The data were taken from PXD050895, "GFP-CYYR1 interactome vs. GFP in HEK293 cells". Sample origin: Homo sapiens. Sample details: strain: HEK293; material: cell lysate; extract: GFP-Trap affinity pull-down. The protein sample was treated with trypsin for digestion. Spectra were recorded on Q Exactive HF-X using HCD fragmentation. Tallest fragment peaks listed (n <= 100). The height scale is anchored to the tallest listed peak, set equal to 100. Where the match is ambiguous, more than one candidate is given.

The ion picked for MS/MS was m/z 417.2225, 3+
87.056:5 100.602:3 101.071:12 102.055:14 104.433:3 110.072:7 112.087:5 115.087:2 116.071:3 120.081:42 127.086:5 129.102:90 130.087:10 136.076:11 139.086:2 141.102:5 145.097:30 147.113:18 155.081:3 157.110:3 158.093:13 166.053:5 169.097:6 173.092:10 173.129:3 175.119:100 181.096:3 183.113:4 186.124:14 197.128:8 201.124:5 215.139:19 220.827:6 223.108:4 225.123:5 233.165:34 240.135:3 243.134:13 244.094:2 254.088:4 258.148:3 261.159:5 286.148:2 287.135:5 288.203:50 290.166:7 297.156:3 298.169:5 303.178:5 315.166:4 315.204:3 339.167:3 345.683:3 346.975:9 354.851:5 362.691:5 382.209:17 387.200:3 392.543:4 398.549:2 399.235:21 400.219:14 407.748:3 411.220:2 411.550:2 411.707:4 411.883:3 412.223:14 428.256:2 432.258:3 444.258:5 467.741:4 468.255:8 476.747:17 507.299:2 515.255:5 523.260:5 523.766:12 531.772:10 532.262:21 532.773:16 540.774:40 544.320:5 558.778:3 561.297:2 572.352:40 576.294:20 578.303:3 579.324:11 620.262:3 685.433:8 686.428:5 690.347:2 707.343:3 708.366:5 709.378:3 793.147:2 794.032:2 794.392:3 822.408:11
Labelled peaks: 129.102 y1-H2O, 120.081 F immonium, 147.113 y1, 532.773 y8^2+, 102.055 E immonium, 186.124 b2, 523.766 y8-H2O^2+, 822.408 y6, 579.324 y4, 130.087 y1-NH3, 468.255 y7^2+, 290.166 y4^2+, 169.097 b2-NH3, 708.366 y5, 87.056 N immonium, 112.087 R-NH3 immonium, 315.166 b3, 411.707 y6^2+, 432.258 y3, 411.883 prec-NH3^3+ M+1, 345.683 y5-H2O^2+, 297.156 b3-H2O, 258.148 y2-H2O, 690.347 y5-H2O, 428.256 b4, 411.550 prec-NH3^3+, 411.220 prec-H2O^3+
Best hit: GKELNEFREK (0.99)
PTMs: none
Chemical formula: C54H88N16O18
Matched intensity: 30%
Source protein: Prefoldin subunit 2 (PFDN2, Q9UHV9)
Residues: 112-121
Neutral mass: 1248.646 Da
Order taken from the database: G1-K2, R8-E9